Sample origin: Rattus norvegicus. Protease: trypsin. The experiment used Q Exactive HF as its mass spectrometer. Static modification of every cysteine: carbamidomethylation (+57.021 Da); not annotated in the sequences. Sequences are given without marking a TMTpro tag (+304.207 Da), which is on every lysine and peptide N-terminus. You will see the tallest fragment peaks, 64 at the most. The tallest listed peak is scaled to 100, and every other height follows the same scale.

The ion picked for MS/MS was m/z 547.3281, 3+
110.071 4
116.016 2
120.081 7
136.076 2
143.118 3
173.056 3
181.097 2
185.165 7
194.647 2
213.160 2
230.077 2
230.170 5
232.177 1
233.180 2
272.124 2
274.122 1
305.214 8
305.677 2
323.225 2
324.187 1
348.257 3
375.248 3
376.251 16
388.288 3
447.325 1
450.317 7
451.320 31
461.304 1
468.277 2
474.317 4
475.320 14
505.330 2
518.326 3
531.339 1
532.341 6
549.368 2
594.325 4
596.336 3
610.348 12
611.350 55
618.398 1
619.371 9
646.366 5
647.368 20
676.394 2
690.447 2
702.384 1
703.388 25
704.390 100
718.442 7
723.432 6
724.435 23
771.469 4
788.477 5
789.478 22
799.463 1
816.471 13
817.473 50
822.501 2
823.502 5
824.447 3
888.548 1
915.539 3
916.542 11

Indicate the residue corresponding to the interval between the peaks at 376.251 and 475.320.
Gap of 99.069 observed, consistent with residue mass 99.068 for valine (V).

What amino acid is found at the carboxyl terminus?
Lysine (K).

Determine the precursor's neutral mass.
Using (m/z − 1.00728) × 3, the mass is 1638.962 Da.

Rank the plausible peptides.
- AVGDGIVLCK 99%

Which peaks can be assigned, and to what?
ion	m/z
y1	451.320
y2	611.350
y3	724.435
y4	823.502
b1	376.251
b2	475.320
b3	532.341
b4	647.368
b5	704.390
b6	817.473
b7	916.542
y2-NH3	594.325
b6-H2O	799.463
a1	348.257
a2	447.325
a4	619.371
a5	676.394
a6	789.478
a7	888.548
int GD	173.056
int IV-CO	185.165
int IV	213.160
int GDG	230.077
int VGD	272.124
int LC	274.122
tag ion	305.214

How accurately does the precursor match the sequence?
The calculated m/z equals 547.3281; accordingly, the error equals 0.0 ppm.

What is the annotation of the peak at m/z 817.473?
The signal at m/z 817.473 is annotated b6: the first 6 residues (AVGDGI), charge 1+.

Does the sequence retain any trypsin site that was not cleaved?
No.